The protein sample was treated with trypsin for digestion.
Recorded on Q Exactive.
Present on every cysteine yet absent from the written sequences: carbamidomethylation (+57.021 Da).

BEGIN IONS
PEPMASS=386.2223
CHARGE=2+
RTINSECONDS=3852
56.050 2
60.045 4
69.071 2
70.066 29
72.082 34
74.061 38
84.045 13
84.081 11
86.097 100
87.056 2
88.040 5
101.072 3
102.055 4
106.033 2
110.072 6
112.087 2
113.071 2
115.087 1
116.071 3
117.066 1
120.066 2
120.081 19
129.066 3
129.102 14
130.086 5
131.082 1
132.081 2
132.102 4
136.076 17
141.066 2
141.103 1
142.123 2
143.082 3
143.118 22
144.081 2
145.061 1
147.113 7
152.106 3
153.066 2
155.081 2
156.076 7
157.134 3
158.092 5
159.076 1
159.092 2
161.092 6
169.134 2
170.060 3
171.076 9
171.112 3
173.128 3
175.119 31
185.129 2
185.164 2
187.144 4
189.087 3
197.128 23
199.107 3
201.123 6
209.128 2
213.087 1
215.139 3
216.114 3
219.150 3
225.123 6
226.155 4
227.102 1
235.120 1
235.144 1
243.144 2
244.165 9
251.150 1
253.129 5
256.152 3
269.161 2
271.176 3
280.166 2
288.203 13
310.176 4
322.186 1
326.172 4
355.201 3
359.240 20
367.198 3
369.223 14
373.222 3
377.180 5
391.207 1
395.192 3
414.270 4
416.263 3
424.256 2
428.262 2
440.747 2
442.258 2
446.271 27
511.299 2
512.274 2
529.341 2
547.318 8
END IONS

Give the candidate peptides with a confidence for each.
[-17.0265]-QLTSAIR, 95%

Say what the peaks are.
{"y1 +R": 175.119, "y2 +I": 288.203, "y3 +A": 359.240, "y4 +S": 446.271, "y5 +T": 547.318, "b2 +[-17.0265]-QL": 225.123, "b3 +T": 326.172, "y1-17": 158.092, "y2-17": 271.176, "y4-18": 428.262, "b4-18": 395.192, "a1": 84.045, "a2": 197.128, "S immonium": 60.045, "T immonium": 74.061, "L/I immonium": 86.097, "Q immonium": 101.072, "R-17 immonium": 112.087}